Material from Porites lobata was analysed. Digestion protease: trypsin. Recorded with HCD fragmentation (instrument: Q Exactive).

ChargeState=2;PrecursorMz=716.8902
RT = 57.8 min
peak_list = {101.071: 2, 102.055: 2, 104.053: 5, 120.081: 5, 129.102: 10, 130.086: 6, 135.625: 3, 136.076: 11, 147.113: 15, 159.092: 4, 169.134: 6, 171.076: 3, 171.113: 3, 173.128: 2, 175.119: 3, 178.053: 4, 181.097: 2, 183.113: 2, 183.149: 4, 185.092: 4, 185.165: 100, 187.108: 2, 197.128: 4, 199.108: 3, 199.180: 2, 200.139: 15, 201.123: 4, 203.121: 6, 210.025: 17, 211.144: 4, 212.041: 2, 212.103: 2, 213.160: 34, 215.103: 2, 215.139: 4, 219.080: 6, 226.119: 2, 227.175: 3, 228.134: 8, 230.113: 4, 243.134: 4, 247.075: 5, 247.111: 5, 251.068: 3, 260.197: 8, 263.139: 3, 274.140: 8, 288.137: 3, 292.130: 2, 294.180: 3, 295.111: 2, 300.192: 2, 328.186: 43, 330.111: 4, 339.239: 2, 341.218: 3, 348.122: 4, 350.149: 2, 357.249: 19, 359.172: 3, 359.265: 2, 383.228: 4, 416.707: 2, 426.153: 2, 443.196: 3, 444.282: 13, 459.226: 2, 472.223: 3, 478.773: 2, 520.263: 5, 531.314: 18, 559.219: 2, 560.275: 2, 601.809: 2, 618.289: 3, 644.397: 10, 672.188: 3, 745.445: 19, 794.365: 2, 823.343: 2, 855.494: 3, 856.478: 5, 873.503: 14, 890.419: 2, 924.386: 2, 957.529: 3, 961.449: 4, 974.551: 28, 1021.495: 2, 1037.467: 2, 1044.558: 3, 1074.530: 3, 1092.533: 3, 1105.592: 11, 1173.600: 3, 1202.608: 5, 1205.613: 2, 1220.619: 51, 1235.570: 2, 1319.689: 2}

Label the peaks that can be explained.
147.113 y1 +K; 260.197 y2 +L; 357.249 y3 +P; 444.282 y4 +S; 531.314 y5 +S; 644.397 y6 +I; 745.445 y7 +T; 873.503 y8 +Q; 974.551 y9 +T; 1105.592 y10 +M; 1220.619 y11 +D; 1319.689 y12 +V; 213.160 b2 +LV; 328.186 b3 +D; 459.226 b4 +M; 560.275 b5 +T; 129.102 y1-H2O; 130.086 y1-NH3; 339.239 y3-H2O; 855.494 y8-H2O; 856.478 y8-NH3; 957.529 y9-NH3; 478.773 y9-H2O 2+; 1202.608 y11-H2O; 601.809 y11-H2O 2+; 185.165 a2; 300.192 a3; 173.128 internal IS-CO; 183.113 internal IS-H2O; 183.149 internal PL-CO; 185.092 internal SP; 187.108 internal VD-CO; 197.128 internal TI-H2O; 201.123 internal IS; 211.144 internal PL; 212.103 internal TQ-H2O; 215.103 internal VD; 215.139 internal TI; 219.080 internal DM-CO; 230.113 internal TQ; 247.075 internal DM; 330.111 internal DMT-H2O; 348.122 internal DMT; 101.071 Imm-Q; 104.053 Imm-M

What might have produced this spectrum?
LVDMTQTISSPLK
Estimated probability: 99%